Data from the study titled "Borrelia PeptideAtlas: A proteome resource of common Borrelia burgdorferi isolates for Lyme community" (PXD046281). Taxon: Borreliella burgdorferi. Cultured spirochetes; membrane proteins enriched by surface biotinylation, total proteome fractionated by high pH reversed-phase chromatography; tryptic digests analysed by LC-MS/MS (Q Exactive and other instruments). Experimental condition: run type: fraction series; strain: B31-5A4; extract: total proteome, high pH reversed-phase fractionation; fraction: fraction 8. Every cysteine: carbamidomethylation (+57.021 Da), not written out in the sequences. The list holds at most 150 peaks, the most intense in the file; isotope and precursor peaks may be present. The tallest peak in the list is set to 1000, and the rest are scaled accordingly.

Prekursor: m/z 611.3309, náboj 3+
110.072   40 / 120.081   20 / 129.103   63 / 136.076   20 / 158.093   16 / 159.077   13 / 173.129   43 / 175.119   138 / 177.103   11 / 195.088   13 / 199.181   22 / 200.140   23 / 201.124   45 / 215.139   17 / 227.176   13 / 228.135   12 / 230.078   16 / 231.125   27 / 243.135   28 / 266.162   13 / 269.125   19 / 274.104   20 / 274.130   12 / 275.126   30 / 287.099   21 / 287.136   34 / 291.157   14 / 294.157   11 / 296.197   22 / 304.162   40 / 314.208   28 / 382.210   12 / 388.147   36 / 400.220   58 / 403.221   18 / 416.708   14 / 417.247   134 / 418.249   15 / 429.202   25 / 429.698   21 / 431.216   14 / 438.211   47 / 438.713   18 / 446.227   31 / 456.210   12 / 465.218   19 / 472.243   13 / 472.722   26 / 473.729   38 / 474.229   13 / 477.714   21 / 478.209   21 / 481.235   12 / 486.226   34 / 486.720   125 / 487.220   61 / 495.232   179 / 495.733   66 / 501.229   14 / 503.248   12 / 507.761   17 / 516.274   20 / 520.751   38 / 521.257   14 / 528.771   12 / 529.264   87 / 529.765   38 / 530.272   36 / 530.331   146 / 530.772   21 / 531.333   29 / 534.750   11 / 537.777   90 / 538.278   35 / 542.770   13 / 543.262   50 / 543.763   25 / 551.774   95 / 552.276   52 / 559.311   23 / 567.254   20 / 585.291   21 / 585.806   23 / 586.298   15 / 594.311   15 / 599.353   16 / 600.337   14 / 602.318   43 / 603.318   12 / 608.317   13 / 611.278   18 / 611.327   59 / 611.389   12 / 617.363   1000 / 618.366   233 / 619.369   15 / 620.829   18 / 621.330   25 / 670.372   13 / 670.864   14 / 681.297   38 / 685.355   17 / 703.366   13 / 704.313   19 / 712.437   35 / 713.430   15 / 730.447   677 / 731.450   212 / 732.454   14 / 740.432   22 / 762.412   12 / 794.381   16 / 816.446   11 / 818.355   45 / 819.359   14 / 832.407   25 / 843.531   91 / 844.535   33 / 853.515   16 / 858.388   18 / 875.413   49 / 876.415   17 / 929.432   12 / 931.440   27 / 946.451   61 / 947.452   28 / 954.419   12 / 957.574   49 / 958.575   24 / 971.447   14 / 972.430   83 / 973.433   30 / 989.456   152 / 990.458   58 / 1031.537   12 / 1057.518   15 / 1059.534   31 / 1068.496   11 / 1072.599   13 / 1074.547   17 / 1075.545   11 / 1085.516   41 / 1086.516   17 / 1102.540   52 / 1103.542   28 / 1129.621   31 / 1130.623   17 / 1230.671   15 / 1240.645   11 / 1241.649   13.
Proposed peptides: unknown
Neutral mass: 1830.971 Da